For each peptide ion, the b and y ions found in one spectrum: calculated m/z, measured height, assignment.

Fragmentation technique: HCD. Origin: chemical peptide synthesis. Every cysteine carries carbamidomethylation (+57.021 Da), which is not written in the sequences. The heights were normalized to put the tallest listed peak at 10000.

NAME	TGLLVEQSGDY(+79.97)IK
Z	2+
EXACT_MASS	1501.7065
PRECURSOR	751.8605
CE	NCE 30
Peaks
    '147.11' '500' "y1"
    '159.08' '1000' "b2"
    '260.20' '400' "y2"
    '272.16' '10000' "b3"
    '385.24' '3999' "b4"
    '484.31' '1400' "b5"
    '503.23' '1000' "y3"
    '613.36' '400' "b6"
    '616.28' '400' "y10 2+"
    '618.25' '500' "y4"
    '675.27' '2600' "y5"
    '741.41' '100' "b7"
    '762.31' '4500' "y6"
    '890.37' '300' "y7"
    '1019.41' '5898' "y8"
    '1118.48' '8301' "y9"
    '1231.56' '2900' "y10"
END

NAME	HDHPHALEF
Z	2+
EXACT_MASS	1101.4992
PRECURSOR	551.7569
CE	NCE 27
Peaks
    '166.09' '2400' "y1"
    '253.09' '3401' "b2"
    '295.13' '700' "y2"
    '312.64' '1700' "b5 2+"
    '348.15' '5601' "b6 2+"
    '390.15' '1200' "b3"
    '404.70' '3999' "b7 2+"
    '408.21' '500' "y3"
    '469.22' '10000' "b8 2+"
    '487.20' '300' "b4"
    '616.31' '600' "y5"
    '624.26' '1400' "b5"
    '695.30' '1801' "b6"
    '713.36' '1600' "y6"
    '808.38' '1899' "b7"
    '850.42' '1200' "y7"
    '937.43' '800' "b8"
    '965.45' '700' "y8"
END

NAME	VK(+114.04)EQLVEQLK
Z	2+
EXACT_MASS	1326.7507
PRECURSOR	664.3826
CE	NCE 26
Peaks
    '147.11' '1300' "y1"
    '260.20' '1400' "y2"
    '342.21' '4099' "b2"
    '388.26' '1400' "y3"
    '470.76' '200' "b7 2+"
    '471.26' '2200' "b3"
    '517.30' '3799' "y4"
    '534.79' '300' "b8 2+"
    '591.33' '300' "b9 2+"
    '599.31' '1000' "b4"
    '614.85' '7700' "y9 2+"
    '616.37' '2800' "y5"
    '712.40' '1600' "b5"
    '729.45' '2000' "y6"
    '811.47' '1801' "b6"
    '857.51' '2600' "y7"
    '940.51' '700' "b7"
    '986.55' '10000' "y8"
    '1068.57' '700' "b8"
    '1181.65' '900' "b9"
    '1228.69' '300' "y9"
END

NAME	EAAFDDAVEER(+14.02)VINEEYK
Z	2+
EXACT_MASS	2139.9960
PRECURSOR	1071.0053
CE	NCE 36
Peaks
    '147.11' '5498' "y1"
    '201.09' '7500' "b2"
    '272.12' '6001' "b3"
    '310.18' '10000' "y2"
    '419.19' '200' "b4"
    '439.22' '1500' "y3"
    '568.26' '1700' "y4"
    '597.31' '300' "y9 2+"
    '649.25' '700' "b6"
    '682.30' '2600' "y5"
    '720.28' '300' "b7"
    '746.89' '2000' "y12 2+"
    '795.39' '900' "y6"
    '804.40' '1400' "y13 2+"
    '861.91' '300' "y14 2+"
    '894.46' '400' "y7"
    '935.45' '800' "y15 2+"
    '970.97' '800' "y16 2+"
    '1064.57' '1300' "y8"
    '1193.62' '1899' "y9"
    '1247.55' '400' "b11"
    '1322.66' '2800' "y10"
    '1346.62' '300' "b12"
    '1421.73' '1801' "y11"
    '1459.71' '700' "b13"
    '1492.76' '1700' "y12"
    '1573.75' '300' "b14"
    '1607.79' '1100' "y13"
    '1722.82' '1000' "y14"
    '1831.83' '400' "b16"
END

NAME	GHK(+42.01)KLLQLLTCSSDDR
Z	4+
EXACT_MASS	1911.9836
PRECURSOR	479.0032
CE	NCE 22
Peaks
    '175.12' '900' "y1"
    '195.09' '200' "b2"
    '246.61' '400' "y4 2+"
    '290.15' '2200' "y2"
    '358.57' '300' "b9 3+"
    '360.23' '400' "b6 2+"
    '370.14' '1899' "y6 2+"
    '392.25' '3601' "b10 3+"
    '405.17' '4199' "y3"
    '420.66' '800' "y7 2+"
    '424.26' '1400' "b7 2+"
    '480.80' '8599' "b8 2+"
    '492.20' '7998' "y4"
    '537.35' '8101' "b9 2+"
    '579.24' '10000' "y5"
    '587.87' '7300' "b10 2+"
    '667.88' '2000' "b11 2+"
    '711.40' '900' "b12 2+"
    '739.27' '2400' "y6"
    '840.32' '1300' "y7"
END